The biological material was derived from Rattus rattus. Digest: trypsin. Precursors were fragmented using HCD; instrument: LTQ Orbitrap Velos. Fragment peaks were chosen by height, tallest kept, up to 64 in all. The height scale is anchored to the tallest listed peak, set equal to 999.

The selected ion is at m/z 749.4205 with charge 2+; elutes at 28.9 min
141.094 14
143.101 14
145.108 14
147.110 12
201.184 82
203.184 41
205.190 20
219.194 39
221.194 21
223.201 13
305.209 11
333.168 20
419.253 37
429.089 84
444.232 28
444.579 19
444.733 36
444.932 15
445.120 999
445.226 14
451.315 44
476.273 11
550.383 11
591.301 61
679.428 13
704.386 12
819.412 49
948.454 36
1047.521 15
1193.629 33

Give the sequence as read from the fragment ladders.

Charge 2+ and m/z 749.4205 put the neutral mass of the precursor at 1496.826 Da.

Starting from water plus a proton (19.018), the y series reads from the C-terminus:
y1 451.315: +432.297 = K(+304.21)
y2 550.383: +99.068 = V
y3 679.428: +129.045 = E
Whole peptide (MH+) minus the last y ion: 818.41 = a gap of unknown composition

b ladder as read from the N-terminus, with a proton (1.007) as the base:
b1 419.253: +418.246 = N with the terminal +304.21
b2 476.273: +57.020 = G
b3 591.301: +115.028 = D
b4 704.386: +113.085 = L/I
b5 819.412: +115.026 = D
b6 948.454: +129.042 = E
b7 1047.521: +99.067 = V
Last b -> MH+ - H2O (whole peptide): 432.30 = K(+304.21)

The peptide [iTRAQ8plex]-NGDLDEVK[iTRAQ8plex] is the match, with a theoretical mass of 1496.830 Da. The mass differences alone cannot distinguish L from I.

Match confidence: 99%
Ions assigned: 305.21 is intact tag; 419.25 is b1+; 451.32 is y1+; 476.27 is b2+; 550.38 is y2+; 591.30 is b3+; 679.43 is y3+; 704.39 is b4+; 819.41 is b5+; 948.45 is b6+; 1047.52 is b7+